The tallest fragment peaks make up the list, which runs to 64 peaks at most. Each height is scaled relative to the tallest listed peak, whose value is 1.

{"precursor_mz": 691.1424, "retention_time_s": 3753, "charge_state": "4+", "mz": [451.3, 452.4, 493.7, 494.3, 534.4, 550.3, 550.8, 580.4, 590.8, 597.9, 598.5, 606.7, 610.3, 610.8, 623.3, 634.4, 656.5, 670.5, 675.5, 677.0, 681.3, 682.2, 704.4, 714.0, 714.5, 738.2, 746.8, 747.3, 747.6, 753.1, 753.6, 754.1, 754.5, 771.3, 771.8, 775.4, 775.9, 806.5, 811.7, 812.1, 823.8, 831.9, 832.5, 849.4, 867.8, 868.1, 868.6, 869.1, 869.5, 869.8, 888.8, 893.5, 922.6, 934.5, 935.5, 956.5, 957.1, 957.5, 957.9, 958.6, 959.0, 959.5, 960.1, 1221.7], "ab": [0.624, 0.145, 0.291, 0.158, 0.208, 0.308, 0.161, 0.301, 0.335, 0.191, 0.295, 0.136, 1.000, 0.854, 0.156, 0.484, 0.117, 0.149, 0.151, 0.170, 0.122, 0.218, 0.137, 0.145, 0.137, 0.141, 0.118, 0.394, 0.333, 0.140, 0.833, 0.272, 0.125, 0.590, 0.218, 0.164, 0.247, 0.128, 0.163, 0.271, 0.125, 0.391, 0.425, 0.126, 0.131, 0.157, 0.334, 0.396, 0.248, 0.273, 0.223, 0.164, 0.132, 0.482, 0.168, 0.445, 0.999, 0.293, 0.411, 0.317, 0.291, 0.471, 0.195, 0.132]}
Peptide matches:
- (+304.21)-ITDSAGHILYSK(+304.21)EDATK(+304.21) (99%)
Elemental formula: C104[13C]21H204N24[15N]6O38 | Calculated monoisotopic mass: 2760.5479 Da | Error: -2.7 ppm | Share of listed intensity explained: 28% | Cleavages seen: 8 of 16 | Protein: Transmembrane emp24 domain-containing protein 10 (TMED10, P49755) | Location: 76-92 | Residues whose order the peaks leave open: I1-D3, A5-G6, Y10-D14, A15-T16
Interpreted peaks: y1 = 451.3; y1 iso1 = 452.4; b7^2 = 493.7; y2-H2O = 534.4; b8^2 = 550.3; b9-H2O^2 = 597.9; y3 = 623.3; b3 = 634.4; y13^3 = 681.3; b14^3 = 714.0; b16^3 = 771.3; y8^2 = 775.9; y9^2 = 831.9; b6 = 849.4; y10^2 = 888.8; y11^2 = 957.1

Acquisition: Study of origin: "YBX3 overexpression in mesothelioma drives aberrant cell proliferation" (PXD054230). The specimen is from Homo sapiens. Sample conditions: material: cultured cells; mixed conditions: mesothelioma patient-derived cell lines 7T, 8T, 13T and healthy primary control cells. Proteins were cut into peptides with trypsin. MS2 spectra: CID, acquired on Orbitrap Fusion Lumos. The fragment scans are low resolution (about ±0.5 m/z).